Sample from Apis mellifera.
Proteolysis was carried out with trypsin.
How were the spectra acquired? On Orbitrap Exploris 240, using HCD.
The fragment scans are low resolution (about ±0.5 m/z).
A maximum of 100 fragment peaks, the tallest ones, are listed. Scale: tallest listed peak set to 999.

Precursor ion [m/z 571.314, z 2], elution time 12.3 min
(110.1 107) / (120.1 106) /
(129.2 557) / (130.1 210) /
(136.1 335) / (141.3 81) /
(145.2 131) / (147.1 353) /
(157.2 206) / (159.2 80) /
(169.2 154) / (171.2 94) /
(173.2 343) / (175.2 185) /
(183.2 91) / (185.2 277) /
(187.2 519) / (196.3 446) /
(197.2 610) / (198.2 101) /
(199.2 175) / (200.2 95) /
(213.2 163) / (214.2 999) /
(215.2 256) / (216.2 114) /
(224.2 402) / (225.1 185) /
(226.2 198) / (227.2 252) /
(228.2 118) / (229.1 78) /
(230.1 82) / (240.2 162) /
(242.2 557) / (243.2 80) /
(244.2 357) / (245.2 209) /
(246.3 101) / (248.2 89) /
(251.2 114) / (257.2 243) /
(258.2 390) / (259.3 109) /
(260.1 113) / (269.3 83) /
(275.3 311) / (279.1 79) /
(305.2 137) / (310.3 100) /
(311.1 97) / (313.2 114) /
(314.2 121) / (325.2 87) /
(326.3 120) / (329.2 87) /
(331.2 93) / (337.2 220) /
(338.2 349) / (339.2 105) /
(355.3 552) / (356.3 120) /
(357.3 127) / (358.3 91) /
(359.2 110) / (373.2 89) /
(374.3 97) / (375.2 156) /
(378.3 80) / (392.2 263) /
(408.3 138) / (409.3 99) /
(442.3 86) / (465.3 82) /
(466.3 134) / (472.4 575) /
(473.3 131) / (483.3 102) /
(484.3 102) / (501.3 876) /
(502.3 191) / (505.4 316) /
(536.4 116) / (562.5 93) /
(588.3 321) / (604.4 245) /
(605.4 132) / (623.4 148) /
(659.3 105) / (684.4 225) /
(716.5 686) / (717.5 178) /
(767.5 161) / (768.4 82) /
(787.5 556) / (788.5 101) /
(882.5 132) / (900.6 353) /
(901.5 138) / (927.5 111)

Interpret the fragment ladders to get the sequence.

The neutral mass calculated from the precursor m/z 571.314 and charge 2+ is 1140.613 Da.

y ions read from the C-terminal end; the starting point is water plus a proton (19.018):
y1 147.1: +128.1 = K/Q
y2 275.3: +128.2 = K/Q
y4 501.3: +226.0 = a gap, perhaps E + P, or L/I + L/I
y5 588.3: +87.0 = S
y6 659.3: +71.0 = A
y7 716.5: +57.2 = G
y8 787.5: +71.0 = A
y9 900.6: +113.1 = L/I
From: last y ion; to: whole peptide (MH+); difference: 241.0 = a gap, perhaps K/Q + L/I

b ladder as read from the N-terminus, with a proton (1.007) as the base:
b2 242.2: +241.2 = a gap, perhaps K/Q + L/I
b3 355.3: +113.1 = L/I
b 483.3: +128.0 = a gap, perhaps K/Q, or A + G

That gives <241.2>LAGAS<226.0>(K/Q)(K/Q); these steps do not settle the rest. Mass does not tell L from I, so L stands for either.

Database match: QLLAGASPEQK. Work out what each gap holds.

Gap 241.2 -> QL (241.143)
Gap 226.0 -> PE (226.095)
Its calculated mass is 1140.614 Da, and the precursor gives 1140.613.

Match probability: 0.99
Peak annotations:
ion	m/z
a2	214.2
y4	501.3
y7	716.5
b2	242.2
y1-H2O	129.2
y8	787.5
b3	355.3
b2-H2O	224.2
y1	147.1
y9	900.6
b3-NH3	338.2
y5	588.3
y2	275.3
y2-H2O	257.2
b3-H2O	337.2
y4+i	502.3
y7+i	717.5
b7-H2O	623.4
y9+i	901.5
b4-H2O	408.3
b5-NH3	466.3
y9-H2O	882.5
b3+i	356.3
b6-H2O	536.4
y6	659.3
y4-NH3	484.3
b5	483.3
y8+i	788.5
precursor-H2O^2	562.5
b5-H2O	465.3